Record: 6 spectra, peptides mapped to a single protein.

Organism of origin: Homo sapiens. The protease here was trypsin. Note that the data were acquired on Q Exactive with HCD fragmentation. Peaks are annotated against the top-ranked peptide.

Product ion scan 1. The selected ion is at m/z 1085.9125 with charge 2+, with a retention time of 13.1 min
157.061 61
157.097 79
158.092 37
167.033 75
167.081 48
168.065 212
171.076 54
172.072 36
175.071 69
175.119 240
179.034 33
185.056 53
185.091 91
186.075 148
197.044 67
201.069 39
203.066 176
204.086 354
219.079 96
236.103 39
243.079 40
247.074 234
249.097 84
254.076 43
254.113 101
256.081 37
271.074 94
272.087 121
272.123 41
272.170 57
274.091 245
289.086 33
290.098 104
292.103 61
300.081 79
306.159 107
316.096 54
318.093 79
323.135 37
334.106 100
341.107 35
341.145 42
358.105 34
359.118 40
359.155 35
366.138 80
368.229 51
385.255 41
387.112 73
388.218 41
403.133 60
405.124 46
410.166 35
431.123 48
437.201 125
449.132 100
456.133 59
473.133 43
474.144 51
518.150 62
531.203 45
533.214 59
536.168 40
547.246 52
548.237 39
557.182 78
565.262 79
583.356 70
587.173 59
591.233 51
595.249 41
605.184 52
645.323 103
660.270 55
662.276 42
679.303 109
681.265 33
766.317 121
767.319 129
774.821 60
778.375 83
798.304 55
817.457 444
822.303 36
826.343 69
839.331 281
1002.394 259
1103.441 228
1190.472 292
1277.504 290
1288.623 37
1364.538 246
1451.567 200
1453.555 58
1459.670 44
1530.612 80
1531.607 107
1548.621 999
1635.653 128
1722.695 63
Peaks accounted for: 1548.621: y13; 1190.472: y9; 1277.504: y10; 839.331: y6; 1002.394: y7; 1364.538: y11; 175.119: y1; 247.074: b2; 1103.441: y8; 1451.567: y12; 203.066: internal DS; 1635.653: y14; 437.201: y3; 272.087: internal SDS-H2O; 679.303: y5; 1531.607: y13-NH3; 306.159: y2; 290.098: internal SDS; 254.113: internal SSP-H2O; 449.132: b4; 334.106: b3; 219.079: a2; 185.091: internal SP; 1530.612: y13-H2O; 565.262: y4; 300.081: internal DSD-H2O; 318.093: internal DSD; 157.097: internal SP-CO; 175.071: internal SS; 1722.695: y15; 518.150: b5-H2O; 157.061: internal SS-H2O; 774.821: y13(2+); 316.096: b3-H2O; 185.056: internal DS-H2O; 605.184: b6-H2O; 547.246: y4-H2O; 167.081: internal SP-H2O; 431.123: b4-H2O; 405.124: internal DSDS; 662.276: y5-NH3; 272.123: internal SSP; 536.168: b5; 548.237: y4-NH3; 158.092: y1-NH3; 822.303: y6-NH3; 359.155: internal SSPS
Top candidate: MDSDSSPSSSSTYC[+57.0215]NQMMR (99%)

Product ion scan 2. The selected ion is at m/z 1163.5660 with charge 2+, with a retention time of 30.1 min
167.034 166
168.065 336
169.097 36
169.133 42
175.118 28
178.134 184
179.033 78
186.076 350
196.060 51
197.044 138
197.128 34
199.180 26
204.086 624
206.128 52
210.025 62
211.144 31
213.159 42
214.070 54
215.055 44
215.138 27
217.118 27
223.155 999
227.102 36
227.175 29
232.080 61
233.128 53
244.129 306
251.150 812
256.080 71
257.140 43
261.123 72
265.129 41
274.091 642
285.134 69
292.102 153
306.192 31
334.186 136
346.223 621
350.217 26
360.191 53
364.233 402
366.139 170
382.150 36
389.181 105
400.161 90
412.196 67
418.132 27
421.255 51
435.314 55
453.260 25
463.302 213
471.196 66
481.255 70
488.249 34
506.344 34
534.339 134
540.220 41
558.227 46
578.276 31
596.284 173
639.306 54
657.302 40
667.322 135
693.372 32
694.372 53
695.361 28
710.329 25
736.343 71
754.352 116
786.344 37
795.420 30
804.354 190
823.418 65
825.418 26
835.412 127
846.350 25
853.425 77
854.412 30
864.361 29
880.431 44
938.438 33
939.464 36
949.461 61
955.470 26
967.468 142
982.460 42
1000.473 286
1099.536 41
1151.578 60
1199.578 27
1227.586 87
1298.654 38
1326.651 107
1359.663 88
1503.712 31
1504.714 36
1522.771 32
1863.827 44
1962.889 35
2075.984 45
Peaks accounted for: 223.155: a2; 251.150: b2; 346.223: b3-H2O; 364.233: b3; 1000.473: y9; 463.302: b4; 804.354: y7; 596.284: internal PVHFD; 967.468: b9; 334.186: internal PVH; 667.322: internal PVHFDA; 534.339: b5; 1326.651: b12; 400.161: internal HFD; 1359.663: y12; 1227.586: b11; 261.123: internal PY; 481.255: internal PVHF; 285.134: internal HF; 471.196: internal HFDA; 823.418: b7; 949.461: b9-H2O; 233.128: internal PY-CO; 694.372: b6; 360.191: internal PYV; 2075.984: y19; 1863.827: y17; 880.431: b8; 257.140: internal HF-CO; 213.159: internal IV; 982.460: y9-H2O; 169.133: internal VP-CO; 1099.536: y10; 1298.654: a12; 786.344: y7-H2O; 1504.714: y14 iso1; 1962.889: y18; 197.128: internal VP; 506.344: a5; 693.372: internal PYVPVH; 1522.771: b14; 1503.712: y14; 795.420: a7; 227.175: internal II; 199.180: internal II-CO
Top candidate: HIIVAC[+57.0215]EGSPYVPVHFDASVE (99%)

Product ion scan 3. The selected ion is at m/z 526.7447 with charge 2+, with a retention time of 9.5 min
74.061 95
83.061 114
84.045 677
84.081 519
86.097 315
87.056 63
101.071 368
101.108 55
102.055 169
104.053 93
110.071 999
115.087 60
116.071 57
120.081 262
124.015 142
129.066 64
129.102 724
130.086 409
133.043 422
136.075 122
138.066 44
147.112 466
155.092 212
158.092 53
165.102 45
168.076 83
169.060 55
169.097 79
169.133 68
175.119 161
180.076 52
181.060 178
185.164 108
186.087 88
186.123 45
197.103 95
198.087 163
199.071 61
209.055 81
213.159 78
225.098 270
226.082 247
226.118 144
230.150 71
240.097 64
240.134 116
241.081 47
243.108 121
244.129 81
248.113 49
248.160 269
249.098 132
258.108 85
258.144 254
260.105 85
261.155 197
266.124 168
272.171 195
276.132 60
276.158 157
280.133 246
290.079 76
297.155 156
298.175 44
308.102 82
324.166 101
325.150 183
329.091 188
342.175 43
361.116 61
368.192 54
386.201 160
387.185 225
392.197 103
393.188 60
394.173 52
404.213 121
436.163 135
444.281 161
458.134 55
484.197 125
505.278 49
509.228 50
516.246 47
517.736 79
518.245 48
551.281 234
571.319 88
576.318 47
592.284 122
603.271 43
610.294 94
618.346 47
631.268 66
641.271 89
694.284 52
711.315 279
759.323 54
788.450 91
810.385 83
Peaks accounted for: 129.102: y1-H2O; 84.045: immonium E-H2O; 84.081: immonium K-NH3; 147.112: y1; 133.043: immonium C(cam); 130.086: y1-NH3; 101.071: a1; 711.315: y5; 225.098: b2-H2O; 120.081: immonium F; 258.144: y2-H2O; 226.082: b2-NH3; 551.281: y4; 387.185: y3-NH3; 325.150: b3-NH3; 102.055: immonium E; 386.201: y3-H2O; 276.158: y2; 436.163: internal C[+57.0215]FQ; 484.197: b4-H2O; 243.108: b2; 404.213: y3; 324.166: b3-H2O; 810.385: y6; 517.736: precursor-H2O(2+); 631.268: b5-H2O; 87.056: immonium N; 101.108: immonium K; 759.323: b6-H2O; 694.284: y5-NH3; 342.175: b3
Top candidate: QNVC[+57.0215]FQEK (99%)

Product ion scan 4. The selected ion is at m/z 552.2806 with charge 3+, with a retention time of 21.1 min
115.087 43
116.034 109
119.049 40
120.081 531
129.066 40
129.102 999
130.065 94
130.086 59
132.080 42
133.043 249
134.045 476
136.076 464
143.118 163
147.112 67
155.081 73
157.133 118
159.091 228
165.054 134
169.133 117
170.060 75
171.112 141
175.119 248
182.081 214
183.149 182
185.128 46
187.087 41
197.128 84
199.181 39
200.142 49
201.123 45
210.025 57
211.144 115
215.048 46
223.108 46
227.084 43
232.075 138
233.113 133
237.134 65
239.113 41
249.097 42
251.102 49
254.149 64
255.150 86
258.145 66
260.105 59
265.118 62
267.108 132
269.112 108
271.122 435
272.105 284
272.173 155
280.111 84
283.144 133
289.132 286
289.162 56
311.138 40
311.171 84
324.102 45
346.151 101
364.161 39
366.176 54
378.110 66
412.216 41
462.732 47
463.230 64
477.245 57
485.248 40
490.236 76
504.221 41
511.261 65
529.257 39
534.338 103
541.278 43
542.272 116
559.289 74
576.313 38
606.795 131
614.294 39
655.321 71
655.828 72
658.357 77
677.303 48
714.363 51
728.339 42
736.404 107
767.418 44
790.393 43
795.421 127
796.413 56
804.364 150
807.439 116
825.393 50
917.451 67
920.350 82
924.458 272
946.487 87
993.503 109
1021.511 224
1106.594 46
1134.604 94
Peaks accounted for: 120.081: immonium F; 134.045: y1; 271.122: b2-H2O; 289.132: b2; 272.105: b2-NH3; 133.043: a1; 233.113: y2; 606.795: b10(2+); 542.272: b9(2+); 116.034: y1-H2O; 346.151: internal HEP-H2O; 946.487: b8; 311.171: internal PVN; 658.357: internal PVNTFV; 559.289: internal PVNTF; 655.828: b11(2+) iso1; 655.321: b11(2+); 463.230: internal VHEP; 477.245: internal HEPL; 366.176: internal VHE; 412.216: internal PVNT; 485.248: internal TFVH; 364.161: internal HEP
Top candidate: C[+57.0215]KPVNTFVHEPLVD (95%)

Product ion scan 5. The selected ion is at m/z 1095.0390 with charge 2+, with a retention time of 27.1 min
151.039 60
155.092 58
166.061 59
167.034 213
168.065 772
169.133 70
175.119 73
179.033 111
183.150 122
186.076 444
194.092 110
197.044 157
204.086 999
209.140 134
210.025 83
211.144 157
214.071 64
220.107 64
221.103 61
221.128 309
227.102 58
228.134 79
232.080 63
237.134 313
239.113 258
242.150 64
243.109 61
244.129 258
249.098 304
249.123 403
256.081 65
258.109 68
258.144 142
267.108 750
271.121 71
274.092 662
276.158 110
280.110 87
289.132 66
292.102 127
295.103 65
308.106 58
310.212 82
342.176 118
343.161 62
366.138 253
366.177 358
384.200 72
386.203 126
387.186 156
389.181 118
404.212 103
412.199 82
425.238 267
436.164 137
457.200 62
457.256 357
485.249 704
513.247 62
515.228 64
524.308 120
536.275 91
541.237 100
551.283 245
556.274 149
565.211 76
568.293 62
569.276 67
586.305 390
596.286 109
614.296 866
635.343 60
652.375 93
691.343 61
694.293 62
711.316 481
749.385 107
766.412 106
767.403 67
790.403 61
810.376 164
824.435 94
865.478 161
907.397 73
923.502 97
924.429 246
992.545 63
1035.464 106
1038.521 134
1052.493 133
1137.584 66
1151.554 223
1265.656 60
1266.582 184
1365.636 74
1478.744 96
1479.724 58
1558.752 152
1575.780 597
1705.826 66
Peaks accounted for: 614.296: b5; 485.249: b4; 1575.780: y13; 711.316: y5; 249.123: b2; 366.177: internal VHE; 457.256: a4; 221.128: a2; 425.238: internal PLVD; 924.429: y7; 551.283: y4; 1151.554: y9; 1266.582: y10; 810.376: y6; 387.186: y3-NH3; 1558.752: y13-NH3; 258.144: y2-H2O; 436.164: internal C[+57.0215]FQ; 1038.521: b9; 1052.493: y8; 386.203: y3-H2O; 524.308: internal PLVDV; 342.176: internal VQN; 276.158: y2; 596.286: b5-H2O; 1035.464: y8-NH3; 404.212: y3; 923.502: b8; 1478.744: b13; 824.435: b7; 310.212: internal PLV; 565.211: internal C[+57.0215]FQE; 1365.636: y11; 907.397: y7-NH3; 1137.584: b10; 343.161: internal DVQ; 513.247: internal FVHE; 694.293: y5-NH3; 1265.656: b11
Top candidate: TFVHEPLVDVQNVC[+57.0215]FQEK (99%)

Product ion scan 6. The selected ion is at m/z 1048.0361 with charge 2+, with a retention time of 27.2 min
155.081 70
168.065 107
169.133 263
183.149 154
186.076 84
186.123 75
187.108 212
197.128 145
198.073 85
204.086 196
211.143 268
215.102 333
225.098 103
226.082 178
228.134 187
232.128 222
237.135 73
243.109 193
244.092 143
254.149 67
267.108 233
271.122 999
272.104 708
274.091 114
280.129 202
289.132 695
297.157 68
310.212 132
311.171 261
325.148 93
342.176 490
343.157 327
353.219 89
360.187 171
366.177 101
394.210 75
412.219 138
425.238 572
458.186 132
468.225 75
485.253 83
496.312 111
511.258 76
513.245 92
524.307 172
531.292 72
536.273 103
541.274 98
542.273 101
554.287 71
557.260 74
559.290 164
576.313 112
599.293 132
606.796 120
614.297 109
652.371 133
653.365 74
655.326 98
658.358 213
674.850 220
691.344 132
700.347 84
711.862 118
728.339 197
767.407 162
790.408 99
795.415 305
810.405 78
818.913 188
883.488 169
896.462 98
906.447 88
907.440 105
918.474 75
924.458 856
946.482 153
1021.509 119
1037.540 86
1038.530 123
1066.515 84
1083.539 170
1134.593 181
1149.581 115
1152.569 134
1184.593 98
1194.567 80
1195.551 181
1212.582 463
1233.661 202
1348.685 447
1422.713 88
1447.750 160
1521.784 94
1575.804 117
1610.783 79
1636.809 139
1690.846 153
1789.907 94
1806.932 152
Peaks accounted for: 271.122: b2-H2O; 272.104: b2-NH3; 289.132: b2; 425.238: internal PLVD; 342.176: y3-H2O; 1212.582: b10; 215.102: y2-NH3; 343.157: y3-NH3; 311.171: internal PVN; 232.128: y2; 658.358: internal PVNTFV; 818.913: b14(2+); 1195.551: b10-NH3; 524.307: internal PLVDV; 360.187: y3; 1083.539: b9; 883.488: y8; 559.290: internal PVNTF; 946.482: b8; 1806.932: y16; 1636.809: b14; 412.219: internal PVNT; 310.212: internal PLV; 599.293: b5; 606.796: b10(2+); 711.862: b12(2+); 1149.581: y10; 366.177: internal VHE; 542.273: b9(2+); 1184.593: a10; 655.326: b11(2+); 1789.907: y16-NH3; 1521.784: b13; 513.245: internal FVHE; 1422.713: b12; 1066.515: b9-NH3; 700.347: b6; 485.253: b4; 1194.567: b10-H2O; 468.225: b4-NH3; 557.260: y5-NH3
Top candidate: C[+57.0215]KPVNTFVHEPLVDVQNV (99%)

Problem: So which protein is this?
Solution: Ribonuclease pancreatic (RNASE1, P07998).

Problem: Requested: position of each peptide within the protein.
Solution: MDSDSSPSSSSTYCNQMMR (41-59), CKPVNTFVHEPLVD (68-81), CKPVNTFVHEPLVDVQNV (68-85), TFVHEPLVDVQNVCFQEK (73-90), QNVCFQEK (83-90), HIIVACEGSPYVPVHFDASVE (133-153).

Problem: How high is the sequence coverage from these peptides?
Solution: 63 of 156 residues covered (40%).